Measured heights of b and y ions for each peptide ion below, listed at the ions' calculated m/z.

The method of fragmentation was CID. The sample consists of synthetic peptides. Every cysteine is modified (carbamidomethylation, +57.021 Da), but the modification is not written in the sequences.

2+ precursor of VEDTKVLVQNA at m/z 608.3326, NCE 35
```text
1. 204.098:7 y2
2. 229.118:8 b2
3. 287.148:4 b5²⁺
4. 332.156:23 y3
5. 344.145:3 b3
6. 386.240:2 y7²⁺
7. 431.225:29 y4
8. 442.758:13 b8²⁺
9. 445.193:8 b4
10. 494.277:5 y9²⁺
11. 506.787:11 b9²⁺
12. 544.309:17 y5
13. 558.798:11 y10²⁺
14. 563.809:100 b10²⁺
15. 573.288:27 b5
16. 643.377:11 y6
17. 672.356:16 b6
18. 771.472:6 y7
19. 785.440:66 b7
20. 872.520:5 y8
21. 884.509:66 b8
22. 987.547:23 y9
23. 1012.567:32 b9
```

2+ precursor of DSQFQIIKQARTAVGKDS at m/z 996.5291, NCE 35
```text
1. 331.125:2 b3
2. 406.193:4 y4
3. 478.193:5 b4
4. 505.262:2 y5
5. 576.299:2 y6
6. 606.252:4 b5
7. 677.346:3 y7
8. 719.336:10 b6
9. 744.402:3 b13²⁺
10. 757.936:3 y14²⁺
11. 793.936:4 b14²⁺
12. 822.447:3 b15²⁺
13. 831.470:8 y15²⁺
14. 832.420:7 b7
15. 833.448:13 y8
16. 886.494:32 b16²⁺
17. 895.500:7 y16²⁺
18. 904.485:19 y9
19. 939.016:67 y17²⁺
20. 944.008:100 b17²⁺
21. 960.515:4 b8
22. 1032.543:17 y10
23. 1088.573:5 b9
24. 1159.611:3 b10
25. 1160.638:31 y11
26. 1273.722:24 y12
27. 1315.712:6 b11
28. 1386.806:9 y13
29. 1416.759:2 b12
30. 1487.797:5 b13
31. 1514.865:3 y14
32. 1586.865:8 b14
33. 1643.886:2 b15
```

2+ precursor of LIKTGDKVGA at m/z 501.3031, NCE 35
```text
1. 227.175:11 b2
2. 245.137:1 y5²⁺
3. 246.145:3 y3
4. 355.270:8 b3
5. 374.240:6 y4
6. 388.219:100 y8²⁺
7. 428.269:18 b8²⁺
8. 444.761:17 y9²⁺
9. 456.318:22 b4
10. 456.779:15 b9²⁺
11. 489.267:24 y5
12. 513.340:1 b5
13. 546.288:20 y6
14. 628.366:7 b6
15. 647.336:57 y7
16. 756.461:7 b7
17. 775.431:34 y8
18. 855.530:3 b8
19. 888.515:1 y9
```

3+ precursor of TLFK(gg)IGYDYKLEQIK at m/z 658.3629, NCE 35
```text
1. 215.139:7 b2
2. 362.207:2 b3
3. 379.742:2 y6²⁺
4. 388.255:1 y3
5. 461.274:27 y7²⁺
6. 517.298:3 y4
7. 518.787:5 y8²⁺
8. 600.319:9 y9²⁺
9. 604.345:8 b4
10. 628.830:45 y10²⁺
11. 630.382:18 y5
12. 685.372:26 y11²⁺
13. 717.429:9 b5
14. 758.477:3 y6
15. 774.451:2 b6
16. 793.417:1 b12²⁺
17. 806.441:45 y12²⁺
18. 857.446:1 b13²⁺
19. 879.975:100 y13²⁺
20. 913.988:2 b14²⁺
21. 921.540:3 y7
22. 936.517:2 y14²⁺
23. 937.514:3 b7
24. 1052.541:5 b8
25. 1256.652:2 y10
26. 1369.736:2 y11
```

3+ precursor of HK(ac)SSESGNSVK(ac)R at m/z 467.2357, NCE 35
```text
1. 154.589:1 b2²⁺
2. 173.116:2 y2²⁺
3. 175.119:27 y1
4. 222.650:8 y3²⁺
5. 241.622:7 b4²⁺
6. 266.166:26 y4²⁺
7. 306.143:11 b5²⁺
8. 308.172:13 b2
9. 323.188:37 y5²⁺
10. 345.224:92 y2
11. 349.659:22 b6²⁺
12. 351.698:28 y6²⁺
13. 378.170:19 b7²⁺
14. 395.204:47 b3
15. 435.191:75 b8²⁺
16. 444.293:100 y3
17. 459.736:3 y8²⁺
18. 478.707:93 b9²⁺
19. 482.236:7 b4
20. 503.252:3 y9²⁺
21. 528.241:34 b10²⁺
22. 531.325:65 y4
23. 611.278:64 b5
24. 613.294:88 b11²⁺
25. 631.820:4 y11²⁺
26. 645.368:33 y5
27. 698.310:37 b6
28. 702.389:8 y6
29. 755.332:32 b7
30. 789.421:4 y7
31. 869.375:13 b8
32. 956.407:5 b9
```

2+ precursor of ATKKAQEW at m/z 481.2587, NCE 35
```text
1. 173.092:18 b2
2. 205.097:59 y1
3. 301.187:9 b3
4. 314.692:2 b6²⁺
5. 331.169:2 y5²⁺
6. 334.140:16 y2
7. 379.214:52 b7²⁺
8. 395.216:100 y6²⁺
9. 429.282:16 b4
10. 445.740:75 y7²⁺
11. 462.198:18 y3
12. 500.319:25 b5
13. 533.235:9 y4
14. 628.378:43 b6
15. 661.330:68 y5
16. 757.420:93 b7
17. 789.425:66 y6
```

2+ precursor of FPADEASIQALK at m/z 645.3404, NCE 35
```text
1. 245.128:7 b2
2. 260.197:2 y2
3. 316.166:5 b3
4. 331.234:4 y3
5. 431.193:8 b4
6. 459.293:6 y4
7. 560.235:6 b5
8. 572.377:100 y5
9. 631.272:4 b6
10. 659.409:15 y6
11. 718.304:1 b7
12. 730.446:21 y7
13. 831.388:3 b8
14. 859.488:16 y8
15. 959.447:3 b9
16. 974.515:22 y9
17. 1030.484:4 b10
18. 1045.552:34 y10
19. 1142.605:3 y11
20. 1143.568:4 b11
```

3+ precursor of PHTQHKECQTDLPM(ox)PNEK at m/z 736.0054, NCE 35
```text
1. 235.119:41 b2
2. 276.155:5 y2
3. 336.167:2 b3
4. 366.173:2 y6²⁺
5. 390.198:5 y3
6. 429.714:5 b7²⁺
7. 464.225:5 b4
8. 487.251:73 y4
9. 509.730:10 b8²⁺
10. 573.759:24 b9²⁺
11. 594.782:5 y10²⁺
12. 601.284:17 b5
13. 624.283:32 b10²⁺
14. 634.286:7 y5
15. 674.797:7 y11²⁺
16. 681.796:51 b11²⁺
17. 729.379:27 b6
18. 731.339:10 y6
19. 739.319:2 y12²⁺
20. 803.366:15 y13²⁺
21. 844.423:46 y7
22. 858.422:2 b7
23. 860.383:71 b14²⁺
24. 871.895:20 y14²⁺
25. 935.925:5 y15²⁺
26. 959.450:27 y8
27. 965.930:10 b16²⁺
28. 986.449:100 y16²⁺
29. 1018.452:5 b8
30. 1030.452:15 b17²⁺
31. 1054.978:7 y17²⁺
32. 1060.498:17 y9
33. 1188.557:5 y10
34. 1477.630:2 y12
```

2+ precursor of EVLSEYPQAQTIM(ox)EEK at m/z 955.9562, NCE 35
```text
1. 342.202:1 b3
2. 405.198:1 y3
3. 552.233:10 y4
4. 558.277:4 b5
5. 595.790:4 y10²⁺
6. 665.317:4 y5
7. 677.321:9 y11²⁺
8. 721.340:16 b6
9. 766.365:14 y6
10. 785.359:12 y13²⁺
11. 818.393:1 b7
12. 841.901:17 y14²⁺
13. 894.424:9 y7
14. 946.452:3 b8
15. 965.461:6 y8
16. 1017.489:4 b9
17. 1093.519:3 y9
18. 1145.547:6 b10
19. 1190.572:100 y10
20. 1246.595:2 b11
21. 1353.635:25 y11
22. 1359.679:4 b12
23. 1482.678:4 y12
24. 1506.714:2 b13
25. 1569.710:4 y13
26. 1635.757:1 b14
27. 1764.800:2 b15
```